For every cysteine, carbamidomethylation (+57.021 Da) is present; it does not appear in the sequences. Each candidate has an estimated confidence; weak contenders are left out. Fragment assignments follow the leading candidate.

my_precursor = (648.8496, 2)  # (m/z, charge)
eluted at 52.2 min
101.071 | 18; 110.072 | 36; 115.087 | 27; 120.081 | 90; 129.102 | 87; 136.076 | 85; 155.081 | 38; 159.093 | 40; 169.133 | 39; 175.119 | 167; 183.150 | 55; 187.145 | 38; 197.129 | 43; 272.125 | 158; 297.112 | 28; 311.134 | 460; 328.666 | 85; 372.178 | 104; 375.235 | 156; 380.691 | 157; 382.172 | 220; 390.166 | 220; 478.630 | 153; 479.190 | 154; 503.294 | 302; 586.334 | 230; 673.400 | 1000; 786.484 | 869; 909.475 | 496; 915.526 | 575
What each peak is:
101.071,Imm-Q
175.119,y_1
272.125,int(AAE)
311.134,b_3
375.235,y_3
382.172,b_4
503.294,y_4
673.400,y_6
786.484,y_7
915.526,y_8
Possible identities:
- [Gln->pyro-Glu]-QQAAELGLQSLR, probability 0.99
Mods: cyclisation to pyroglutamate on the N-terminus
Error: +1.0 ppm
Order not shown by the fragments: Q1-A3, G7-L8, S10-L11

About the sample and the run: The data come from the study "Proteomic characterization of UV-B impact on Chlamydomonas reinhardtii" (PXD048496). The sample was obtained from Chlamydomonas reinhardtii. Sample conditions: material: cells, membrane-enriched pellet; treatment: control (UV-B blocked); time: 16 h; medium: High Salt Medium. The proteins were cleaved with trypsin. Acquisition was done on Q Exactive HF.